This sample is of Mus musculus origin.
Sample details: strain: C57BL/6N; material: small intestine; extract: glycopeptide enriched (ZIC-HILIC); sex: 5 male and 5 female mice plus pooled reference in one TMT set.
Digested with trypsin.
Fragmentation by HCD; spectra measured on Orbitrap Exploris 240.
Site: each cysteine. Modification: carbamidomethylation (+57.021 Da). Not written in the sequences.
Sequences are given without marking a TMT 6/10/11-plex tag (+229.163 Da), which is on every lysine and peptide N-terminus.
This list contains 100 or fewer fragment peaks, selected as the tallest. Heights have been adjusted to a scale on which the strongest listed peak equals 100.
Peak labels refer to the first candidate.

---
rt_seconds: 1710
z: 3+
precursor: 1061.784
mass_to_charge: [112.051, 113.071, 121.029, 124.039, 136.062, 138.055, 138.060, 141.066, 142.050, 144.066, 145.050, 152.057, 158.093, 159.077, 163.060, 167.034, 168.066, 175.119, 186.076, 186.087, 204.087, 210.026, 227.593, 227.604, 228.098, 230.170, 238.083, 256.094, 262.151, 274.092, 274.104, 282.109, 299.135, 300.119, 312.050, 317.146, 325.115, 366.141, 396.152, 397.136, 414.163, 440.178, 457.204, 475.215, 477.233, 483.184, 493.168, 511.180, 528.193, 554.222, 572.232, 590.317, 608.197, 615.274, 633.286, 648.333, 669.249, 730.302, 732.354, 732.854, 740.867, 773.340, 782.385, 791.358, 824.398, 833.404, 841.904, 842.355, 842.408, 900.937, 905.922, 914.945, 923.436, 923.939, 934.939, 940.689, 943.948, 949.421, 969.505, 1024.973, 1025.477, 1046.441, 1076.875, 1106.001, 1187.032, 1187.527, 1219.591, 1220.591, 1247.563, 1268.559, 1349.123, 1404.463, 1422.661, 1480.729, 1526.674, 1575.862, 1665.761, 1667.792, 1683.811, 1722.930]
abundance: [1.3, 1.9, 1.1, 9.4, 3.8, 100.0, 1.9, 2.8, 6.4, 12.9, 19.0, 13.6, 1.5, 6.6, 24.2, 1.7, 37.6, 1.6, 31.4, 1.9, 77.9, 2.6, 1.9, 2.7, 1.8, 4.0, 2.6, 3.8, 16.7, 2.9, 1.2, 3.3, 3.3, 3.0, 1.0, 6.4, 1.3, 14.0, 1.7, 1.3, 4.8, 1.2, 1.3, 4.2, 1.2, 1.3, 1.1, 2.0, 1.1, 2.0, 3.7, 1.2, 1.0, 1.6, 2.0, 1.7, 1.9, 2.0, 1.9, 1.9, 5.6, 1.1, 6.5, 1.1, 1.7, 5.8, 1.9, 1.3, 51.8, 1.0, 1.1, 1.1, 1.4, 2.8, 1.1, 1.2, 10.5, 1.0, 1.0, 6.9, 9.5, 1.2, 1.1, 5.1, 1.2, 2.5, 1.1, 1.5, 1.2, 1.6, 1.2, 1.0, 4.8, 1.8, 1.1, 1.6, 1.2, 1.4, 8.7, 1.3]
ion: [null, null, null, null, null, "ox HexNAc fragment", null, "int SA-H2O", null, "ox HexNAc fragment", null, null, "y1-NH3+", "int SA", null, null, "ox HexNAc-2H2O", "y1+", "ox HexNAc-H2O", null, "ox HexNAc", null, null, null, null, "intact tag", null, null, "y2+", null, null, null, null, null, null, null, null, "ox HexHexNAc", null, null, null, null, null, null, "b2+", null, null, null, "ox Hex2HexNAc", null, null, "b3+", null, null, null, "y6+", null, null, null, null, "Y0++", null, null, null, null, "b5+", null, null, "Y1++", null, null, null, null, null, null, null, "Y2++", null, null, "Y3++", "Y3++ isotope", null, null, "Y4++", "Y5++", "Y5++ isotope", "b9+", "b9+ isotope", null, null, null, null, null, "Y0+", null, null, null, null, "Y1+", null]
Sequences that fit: {"SCINESAIDSR plus an N-glycan near 1703 Da; its composition is open": "90%"}
Measured neutral mass: 3182.330 Da